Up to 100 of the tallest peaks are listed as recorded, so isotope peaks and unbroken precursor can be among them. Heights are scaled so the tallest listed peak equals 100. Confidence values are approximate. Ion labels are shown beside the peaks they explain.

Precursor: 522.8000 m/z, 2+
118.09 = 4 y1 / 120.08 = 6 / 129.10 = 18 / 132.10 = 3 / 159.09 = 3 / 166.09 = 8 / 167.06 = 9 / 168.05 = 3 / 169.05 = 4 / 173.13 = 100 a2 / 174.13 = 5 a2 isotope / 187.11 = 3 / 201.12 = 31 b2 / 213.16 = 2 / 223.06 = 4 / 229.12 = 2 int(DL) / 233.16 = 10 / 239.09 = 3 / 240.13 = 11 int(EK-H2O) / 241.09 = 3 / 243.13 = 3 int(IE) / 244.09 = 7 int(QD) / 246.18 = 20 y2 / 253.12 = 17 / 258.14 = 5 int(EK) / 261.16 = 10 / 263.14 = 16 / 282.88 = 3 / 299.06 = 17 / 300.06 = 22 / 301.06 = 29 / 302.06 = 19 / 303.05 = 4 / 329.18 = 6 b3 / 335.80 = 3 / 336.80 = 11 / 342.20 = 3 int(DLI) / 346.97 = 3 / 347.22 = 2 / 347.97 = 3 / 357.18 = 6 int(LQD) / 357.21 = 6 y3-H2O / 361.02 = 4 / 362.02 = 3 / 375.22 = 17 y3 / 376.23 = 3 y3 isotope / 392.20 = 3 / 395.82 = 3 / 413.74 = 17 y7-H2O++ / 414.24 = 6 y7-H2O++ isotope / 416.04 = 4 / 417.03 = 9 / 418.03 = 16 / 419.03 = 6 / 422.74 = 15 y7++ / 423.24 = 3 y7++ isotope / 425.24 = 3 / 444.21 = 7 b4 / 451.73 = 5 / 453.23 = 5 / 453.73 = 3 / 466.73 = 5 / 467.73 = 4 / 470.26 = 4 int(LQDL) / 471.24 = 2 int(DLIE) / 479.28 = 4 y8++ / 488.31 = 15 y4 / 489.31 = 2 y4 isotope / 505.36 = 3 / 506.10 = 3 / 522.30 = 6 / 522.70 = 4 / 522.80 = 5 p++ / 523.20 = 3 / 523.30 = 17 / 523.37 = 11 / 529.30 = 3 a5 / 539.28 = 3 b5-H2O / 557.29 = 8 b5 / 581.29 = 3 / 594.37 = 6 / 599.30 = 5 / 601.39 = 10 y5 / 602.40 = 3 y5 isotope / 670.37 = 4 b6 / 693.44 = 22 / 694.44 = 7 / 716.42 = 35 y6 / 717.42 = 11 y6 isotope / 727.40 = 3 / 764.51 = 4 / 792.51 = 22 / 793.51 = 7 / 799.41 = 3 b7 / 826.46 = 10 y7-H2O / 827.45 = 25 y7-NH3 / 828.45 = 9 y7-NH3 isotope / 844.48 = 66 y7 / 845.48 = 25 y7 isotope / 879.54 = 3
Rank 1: SLQDLIEKV
Estimated confidence: 98%
Molecular formula: C46H81N11O16; Precursor mass error: -0.8 ppm; Explained intensity: 54%; Species: Homo sapiens
Likely co-fragmented peptide: NRLPLVVSF/2 at m/z 522.81, with 166.09 = y1, 253.12 = y2, 594.37 = b5, 693.44 = b6, 792.51 = b7, 879.54 = b8

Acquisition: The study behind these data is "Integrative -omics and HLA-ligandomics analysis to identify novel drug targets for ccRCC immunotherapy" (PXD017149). This sample is of Homo sapiens origin. Conditions of this sample: material: tumor tissue; clinical group: clear cell renal cell carcinoma; extract: HLA class I peptides (W6/32 immunoprecipitation). No protease was added before measurement. Recorded with HCD fragmentation (instrument: LTQ Orbitrap).